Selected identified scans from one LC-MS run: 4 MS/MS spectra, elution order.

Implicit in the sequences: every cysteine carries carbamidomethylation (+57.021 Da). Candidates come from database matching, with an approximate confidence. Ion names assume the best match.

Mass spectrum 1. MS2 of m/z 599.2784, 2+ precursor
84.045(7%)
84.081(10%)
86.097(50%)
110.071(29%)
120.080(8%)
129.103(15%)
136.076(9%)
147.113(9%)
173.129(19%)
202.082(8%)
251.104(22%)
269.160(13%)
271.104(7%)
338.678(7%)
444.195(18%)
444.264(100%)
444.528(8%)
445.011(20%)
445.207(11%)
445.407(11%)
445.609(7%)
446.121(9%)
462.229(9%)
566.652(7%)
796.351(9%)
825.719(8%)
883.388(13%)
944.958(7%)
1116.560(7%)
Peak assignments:
147.113	y1
462.229	y6
796.351	y10
883.388	y11
202.082	b3
129.103	y1-H2O
445.207	y6-NH3
84.081	Imm-K-NH3
86.097	Imm-L/I
136.076	Imm-Y
Peptide candidates:
1. GGSISGGGYGSGGGK: 90%
Modified residues: none
Chemical formula: C48H76N16O20
Cleavages seen: 5 of 14
Species: Homo sapiens
Order taken from the database: G1-S3, G6-Y9, G10-G14

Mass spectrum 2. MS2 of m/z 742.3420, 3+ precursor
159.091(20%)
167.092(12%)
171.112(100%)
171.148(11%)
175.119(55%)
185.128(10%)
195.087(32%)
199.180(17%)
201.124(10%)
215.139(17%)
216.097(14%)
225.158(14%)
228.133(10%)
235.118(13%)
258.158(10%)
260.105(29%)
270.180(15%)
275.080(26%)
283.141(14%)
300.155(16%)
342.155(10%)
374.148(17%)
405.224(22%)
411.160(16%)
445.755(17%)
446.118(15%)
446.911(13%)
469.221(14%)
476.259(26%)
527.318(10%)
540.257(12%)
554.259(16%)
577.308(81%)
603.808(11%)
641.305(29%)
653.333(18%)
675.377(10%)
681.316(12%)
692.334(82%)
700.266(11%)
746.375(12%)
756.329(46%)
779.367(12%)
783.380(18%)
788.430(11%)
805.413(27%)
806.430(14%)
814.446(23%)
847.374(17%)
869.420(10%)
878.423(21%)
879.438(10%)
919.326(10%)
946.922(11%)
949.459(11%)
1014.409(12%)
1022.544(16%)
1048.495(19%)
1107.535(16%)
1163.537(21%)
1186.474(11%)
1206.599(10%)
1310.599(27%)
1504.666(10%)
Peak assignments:
175.119	y1
469.221	y3
540.257	y4
641.305	y5
756.329	y6
869.420	y7
171.112	b2
270.180	b3
405.224	y3-CH4SO
476.259	y4-CH4SO
577.308	y5-CH4SO
692.334	y6-CH4SO
805.413	y7-CH4SO
1048.495	y9-CH4SO
1310.599	y11-CH4SO
1504.666	y13-CH4SO
342.155	GHF internal
374.148	VCN internal
Peptide candidates:
1. AVVCNIGHFDNEIDTAFM(+15.99)R: 90%
Modified residues: oxidation on M18
Chemical formula: C95H145N27O31S2
Cleavages seen: 8 of 18
Order taken from the database: A1-V2, C4-E12, F17-M18

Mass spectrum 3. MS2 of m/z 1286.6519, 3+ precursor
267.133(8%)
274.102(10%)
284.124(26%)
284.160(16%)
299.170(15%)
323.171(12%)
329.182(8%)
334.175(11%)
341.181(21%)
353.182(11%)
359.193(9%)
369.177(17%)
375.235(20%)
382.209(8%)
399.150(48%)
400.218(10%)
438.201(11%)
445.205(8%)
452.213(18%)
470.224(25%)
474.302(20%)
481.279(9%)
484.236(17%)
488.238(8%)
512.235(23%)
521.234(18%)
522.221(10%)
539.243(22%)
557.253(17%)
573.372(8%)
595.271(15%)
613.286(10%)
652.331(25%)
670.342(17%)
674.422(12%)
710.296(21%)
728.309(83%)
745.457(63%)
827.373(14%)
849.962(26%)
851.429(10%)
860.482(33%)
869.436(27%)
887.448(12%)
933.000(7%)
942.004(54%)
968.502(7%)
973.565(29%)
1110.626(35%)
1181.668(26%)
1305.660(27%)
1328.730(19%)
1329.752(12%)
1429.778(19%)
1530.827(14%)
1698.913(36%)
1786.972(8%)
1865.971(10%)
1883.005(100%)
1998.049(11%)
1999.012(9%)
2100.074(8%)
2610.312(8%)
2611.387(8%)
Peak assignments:
375.235	y3
474.302	y4
573.372	y5
674.422	y6
745.457	y7
860.482	y8
973.565	y9
1110.626	y10
1181.668	y11
1328.730	y12
1429.778	y13
1530.827	y14
1698.913	y16
849.962	y16++
1883.005	y18
942.004	y18++
1998.049	y19
2610.312	y25
1305.660	y25++
274.102	b3
488.238	b5
887.448	b9
1865.971	y18-NH3
933.000	y18-H2O++
369.177	b4-H2O
470.224	b5-H2O
557.253	b6-H2O
670.342	b7-H2O
869.436	b9-H2O
968.502	b10-H2O
284.124	PAD internal
299.170	QAV internal
329.182	SIQ internal
334.175	AVY internal
353.182	PSPA internal
359.193	GSIT internal
399.150	PADD internal
400.218	SIQA internal
512.235	PADDL internal
613.286	PADDLT internal
Peptide candidates:
1. EGSITSIQAVYVPADDLTDPSPATTFAHLDATVVLSR: 99%
Modified residues: none
Chemical formula: C170H269N43O59
Cleavages seen: 19 of 36
Order taken from the database: E1-S3, I4-T5, S6-A9, V10-V12, P13-T18, P20-S21, P22-A23, L35-R37

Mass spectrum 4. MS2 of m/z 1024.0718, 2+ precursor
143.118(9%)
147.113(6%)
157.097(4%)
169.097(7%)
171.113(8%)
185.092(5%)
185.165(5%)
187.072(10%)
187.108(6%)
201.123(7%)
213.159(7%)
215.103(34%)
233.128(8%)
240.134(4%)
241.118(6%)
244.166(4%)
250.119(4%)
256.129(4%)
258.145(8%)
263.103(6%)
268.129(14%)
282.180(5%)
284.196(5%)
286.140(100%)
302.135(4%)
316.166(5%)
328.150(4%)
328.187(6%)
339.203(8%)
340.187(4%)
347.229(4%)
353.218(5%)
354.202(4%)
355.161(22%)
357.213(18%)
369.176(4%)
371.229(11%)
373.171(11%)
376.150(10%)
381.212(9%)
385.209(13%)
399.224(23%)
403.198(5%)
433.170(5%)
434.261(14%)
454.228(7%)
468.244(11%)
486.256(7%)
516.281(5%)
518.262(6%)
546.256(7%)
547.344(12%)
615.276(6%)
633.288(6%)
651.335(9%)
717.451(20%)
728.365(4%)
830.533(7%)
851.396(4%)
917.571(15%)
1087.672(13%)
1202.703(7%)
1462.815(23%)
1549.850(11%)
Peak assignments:
147.113	y1
347.229	y3
434.261	y4
547.344	y5
717.451	y7
830.533	y8
917.571	y9
1087.672	y11
1202.703	y12
1462.815	y14
1549.850	y15
215.103	b2
286.140	b3
385.209	b4
268.129	b3-H2O
187.108	a2
258.145	a3
357.213	a4
143.118	AV-CO internal
157.097	SP-CO internal
171.113	AV internal
185.092	SP internal
185.165	VL-CO internal
187.072	DA internal
201.123	LS internal
213.159	VL internal
284.196	AVL internal
371.229	AVLS internal
373.171	DGLS internal
376.150	PYD internal
399.224	DAVL internal
433.170	PYDG internal
546.256	PYDGL internal
633.288	PYDGLS internal
Peptide candidates:
1. VDAVLSPYDGLSIGIISSLK: 99%
Modified residues: none
Chemical formula: C93H155N21O30
Cleavages seen: 14 of 19
Order taken from the database: V1-D2, P7-Y8, G10-L11, G14-I15, S18-L19

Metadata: The protein sample was treated with trypsin for digestion. Setup: Q Exactive, HCD.